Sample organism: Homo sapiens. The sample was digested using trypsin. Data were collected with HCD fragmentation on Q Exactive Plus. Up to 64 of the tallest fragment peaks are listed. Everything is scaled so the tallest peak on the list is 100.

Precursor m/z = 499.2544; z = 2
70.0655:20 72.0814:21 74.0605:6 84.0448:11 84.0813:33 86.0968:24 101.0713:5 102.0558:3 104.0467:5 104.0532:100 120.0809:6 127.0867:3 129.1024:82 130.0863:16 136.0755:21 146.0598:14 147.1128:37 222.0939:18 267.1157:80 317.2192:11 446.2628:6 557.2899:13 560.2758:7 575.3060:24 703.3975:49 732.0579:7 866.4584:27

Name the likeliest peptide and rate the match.
MYKEEGLK (confidence 0.99)

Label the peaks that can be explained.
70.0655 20 ?
72.0814 21 ?
74.0605 6 ?
84.0448 11 imm E-H2O
84.0813 33 imm K-NH3
86.0968 24 imm L/I
101.0713 5 ?
102.0558 3 imm E
104.0467 5 ?
104.0532 100 imm M
120.0809 6 ?
127.0867 3 ?
129.1024 82 y1-H2O
130.0863 16 y1-NH3
136.0755 21 imm Y
146.0598 14 ?
147.1128 37 y1
222.0939 18 ?
267.1157 80 a2
317.2192 11 y3
446.2628 6 y4
557.2899 13 y5-H2O
560.2758 7 ?
575.3060 24 y5
703.3975 49 y6
732.0579 7 ?
866.4584 27 y7

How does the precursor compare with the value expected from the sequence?
That is an error of -0.8 ppm, since the calculated m/z is 499.2548.